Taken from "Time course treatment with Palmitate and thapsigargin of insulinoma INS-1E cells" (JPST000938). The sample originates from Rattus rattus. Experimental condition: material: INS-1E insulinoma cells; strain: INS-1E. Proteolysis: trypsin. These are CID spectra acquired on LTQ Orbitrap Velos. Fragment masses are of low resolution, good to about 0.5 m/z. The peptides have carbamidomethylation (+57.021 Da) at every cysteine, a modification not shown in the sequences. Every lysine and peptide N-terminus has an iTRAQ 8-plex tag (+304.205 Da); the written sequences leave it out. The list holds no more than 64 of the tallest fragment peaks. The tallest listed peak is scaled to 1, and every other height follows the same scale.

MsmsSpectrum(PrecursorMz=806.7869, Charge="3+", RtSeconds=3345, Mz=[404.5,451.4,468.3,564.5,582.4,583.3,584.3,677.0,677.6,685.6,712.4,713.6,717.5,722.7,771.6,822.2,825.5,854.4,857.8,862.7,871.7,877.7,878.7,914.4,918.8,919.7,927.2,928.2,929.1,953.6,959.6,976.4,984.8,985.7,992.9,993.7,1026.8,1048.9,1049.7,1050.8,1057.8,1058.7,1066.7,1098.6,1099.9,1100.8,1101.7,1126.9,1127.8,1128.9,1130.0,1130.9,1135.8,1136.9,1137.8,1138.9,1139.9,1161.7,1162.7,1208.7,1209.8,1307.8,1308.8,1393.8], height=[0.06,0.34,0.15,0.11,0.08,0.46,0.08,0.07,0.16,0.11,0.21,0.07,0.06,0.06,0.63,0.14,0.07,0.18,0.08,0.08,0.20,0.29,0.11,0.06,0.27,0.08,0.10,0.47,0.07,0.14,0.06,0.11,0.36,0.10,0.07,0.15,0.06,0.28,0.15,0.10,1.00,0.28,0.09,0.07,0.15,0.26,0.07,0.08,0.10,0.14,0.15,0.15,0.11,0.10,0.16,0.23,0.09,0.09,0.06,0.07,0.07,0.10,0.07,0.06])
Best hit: M[+31.9898]DELQLFRGDTVLLK [probable, 90%]
PTMs: dioxidation on M1
Protein: Transitional endoplasmic reticulum ATPase (Vcp, P46462)
Residues: 46-60
Observed mass: 2417.339 Da
Annotation:
771.6: b10²⁺
928.2: b13²⁺
583.3: b2
984.8: b14²⁺
451.4: y1
877.7: y5
918.8: y13²⁺
712.4: b3
871.7: b12²⁺
854.4: y12²⁺
677.6: y3
468.3: b1
953.6: b5
822.2: b11²⁺
878.7: y5 13C
976.4: y14²⁺
685.6: b8²⁺
564.5: y2
1066.7: b6
584.3: b2 13C
862.7: b12-H2O²⁺
825.5: b4
713.6: b3 13C